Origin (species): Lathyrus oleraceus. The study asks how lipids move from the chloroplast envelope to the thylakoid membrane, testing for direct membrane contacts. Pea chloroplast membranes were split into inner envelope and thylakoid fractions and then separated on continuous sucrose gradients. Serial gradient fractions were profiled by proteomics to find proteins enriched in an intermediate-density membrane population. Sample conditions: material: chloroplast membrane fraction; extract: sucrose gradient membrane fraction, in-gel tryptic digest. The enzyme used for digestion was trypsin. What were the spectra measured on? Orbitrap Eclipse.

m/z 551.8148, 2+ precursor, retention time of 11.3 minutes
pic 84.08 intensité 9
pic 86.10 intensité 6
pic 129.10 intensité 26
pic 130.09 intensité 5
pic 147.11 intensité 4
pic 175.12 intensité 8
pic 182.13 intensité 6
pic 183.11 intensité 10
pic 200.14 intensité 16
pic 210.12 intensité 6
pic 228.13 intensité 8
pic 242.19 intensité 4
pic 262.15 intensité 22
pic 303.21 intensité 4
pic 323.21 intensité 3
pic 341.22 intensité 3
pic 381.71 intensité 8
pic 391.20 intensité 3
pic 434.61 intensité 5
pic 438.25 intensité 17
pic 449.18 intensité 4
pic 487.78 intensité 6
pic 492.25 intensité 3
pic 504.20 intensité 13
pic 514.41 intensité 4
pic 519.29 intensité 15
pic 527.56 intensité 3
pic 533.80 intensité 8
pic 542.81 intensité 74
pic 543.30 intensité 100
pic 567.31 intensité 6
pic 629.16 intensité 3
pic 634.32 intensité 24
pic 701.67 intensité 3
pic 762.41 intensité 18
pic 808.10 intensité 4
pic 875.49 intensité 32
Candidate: QVLKDKESR
P(correct): 0.99
Lower-ranked matches: none
Mods: none; Formula: C46H83N15O16; Monoisotopic mass: 1101.6142 Da; Explained intensity: 79%; Protein match: MAR-binding filament-like protein 1-1 (KIW84_074473, A0A9D4ZZZ5); Taxon: Pisum sativum
Peak assignments:
  84.08 immonium K-NH3
  86.10 immonium L/I
  175.12 y1
  200.14 a2
  210.12 b2-H2O
  228.13 b2
  242.19 internal LK
  262.15 y2
  323.21 b3-H2O
  341.22 b3
  381.71 y6 2+
  391.20 y3
  438.25 y7 2+
  487.78 y8 2+
  519.29 y4
  542.81 precursor-H2O 2+
  543.30 precursor-NH3 2+
  567.31 b5-NH3
  634.32 y5
  762.41 y6
  875.49 y7